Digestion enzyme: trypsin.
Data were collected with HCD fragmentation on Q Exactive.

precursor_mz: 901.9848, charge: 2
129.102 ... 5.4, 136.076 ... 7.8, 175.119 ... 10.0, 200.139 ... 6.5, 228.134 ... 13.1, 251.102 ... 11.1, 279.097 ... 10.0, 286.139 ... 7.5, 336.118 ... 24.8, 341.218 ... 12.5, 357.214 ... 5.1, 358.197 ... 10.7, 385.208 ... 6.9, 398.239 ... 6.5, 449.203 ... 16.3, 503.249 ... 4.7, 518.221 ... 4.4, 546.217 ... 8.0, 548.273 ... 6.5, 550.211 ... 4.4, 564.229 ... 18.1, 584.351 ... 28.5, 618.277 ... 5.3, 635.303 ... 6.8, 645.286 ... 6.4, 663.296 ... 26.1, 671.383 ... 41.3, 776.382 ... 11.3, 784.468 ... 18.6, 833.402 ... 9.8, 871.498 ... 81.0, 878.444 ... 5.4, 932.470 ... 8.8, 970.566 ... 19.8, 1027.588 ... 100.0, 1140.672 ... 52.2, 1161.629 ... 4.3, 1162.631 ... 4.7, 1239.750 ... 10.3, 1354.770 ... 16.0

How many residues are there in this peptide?
Residues: 17.

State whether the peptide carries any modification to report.
Modifications to report: none.

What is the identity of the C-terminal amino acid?
R, arginine.

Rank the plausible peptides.
DYGLDVLGVSISPAQIR
Match confidence: very high

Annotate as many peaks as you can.
136.08	imm. Y
175.12	y1
251.10	a2
279.10	b2
286.14	internal GLD
336.12	b3
357.21	internal LGVS
385.21	internal GLDV
449.20	b4
546.22	b5-H2O
564.23	b5
584.35	y5
635.30	a6
645.29	b6-H2O
663.30	b6
671.38	y6
776.38	b7
784.47	y7
833.40	b8
871.50	y8
932.47	b9
970.57	y9
1027.59	y10
1140.67	y11
1239.75	y12
1354.77	y13